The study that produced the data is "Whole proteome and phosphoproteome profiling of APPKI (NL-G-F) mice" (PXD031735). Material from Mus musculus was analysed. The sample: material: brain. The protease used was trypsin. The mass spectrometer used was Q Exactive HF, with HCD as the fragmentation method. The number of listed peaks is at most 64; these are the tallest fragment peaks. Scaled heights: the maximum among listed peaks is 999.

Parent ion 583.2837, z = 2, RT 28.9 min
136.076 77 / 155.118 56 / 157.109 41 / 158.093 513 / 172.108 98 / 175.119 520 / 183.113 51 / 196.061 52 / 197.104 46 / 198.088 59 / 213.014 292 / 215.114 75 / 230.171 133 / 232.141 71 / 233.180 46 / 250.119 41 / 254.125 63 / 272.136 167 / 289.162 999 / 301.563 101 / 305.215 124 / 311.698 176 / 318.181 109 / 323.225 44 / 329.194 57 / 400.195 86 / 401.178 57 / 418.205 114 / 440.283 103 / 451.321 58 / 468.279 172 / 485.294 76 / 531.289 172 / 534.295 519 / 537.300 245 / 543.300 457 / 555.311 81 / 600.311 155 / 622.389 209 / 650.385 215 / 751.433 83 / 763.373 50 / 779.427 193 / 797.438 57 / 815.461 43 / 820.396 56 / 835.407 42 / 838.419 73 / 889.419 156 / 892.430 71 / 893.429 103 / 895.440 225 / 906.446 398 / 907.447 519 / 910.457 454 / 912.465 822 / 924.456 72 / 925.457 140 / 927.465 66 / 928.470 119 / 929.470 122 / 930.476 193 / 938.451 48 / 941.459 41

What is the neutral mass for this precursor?
Subtract 1.00728 from the m/z and multiply the result by 2: 1164.553 Da.

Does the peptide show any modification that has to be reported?
Yes, this peptide has a TMTpro tag on the N-terminus and phosphorylation on S2.

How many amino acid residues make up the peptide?
Its length is 7 residues.

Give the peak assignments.
175.119 y1, 232.141 y2, 289.162 y3, 418.205 y4, 531.289 y5, 468.279 b1, 157.109 y1-H2O, 158.093 y1-NH3, 215.114 y2-NH3, 272.136 y3-NH3, 400.195 y4-H2O, 401.178 y4-NH3, 600.311 y6-H3PO4, 537.300 b2-H3PO4, 650.385 b3-H3PO4, 779.427 b4-H3PO4, 440.283 a1, 534.295 prec-H3PO4^2+, 136.076 Imm-Y, 305.215 cleaved tag

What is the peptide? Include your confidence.
[TMTpro]-YS[Phospho]LEGGR [very high]

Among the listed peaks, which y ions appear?
y1, y2, y3, y4 and y5.

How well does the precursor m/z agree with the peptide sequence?
Calculated m/z 583.2823 implies an error of +2.4 ppm.

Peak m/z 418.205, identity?
The ion at m/z 418.205 is y4, corresponding to the last 4 residues (EGGR), charge 1+.

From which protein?
Ankyrin-2 (Ank2, Q8C8R3), residues 889 to 895.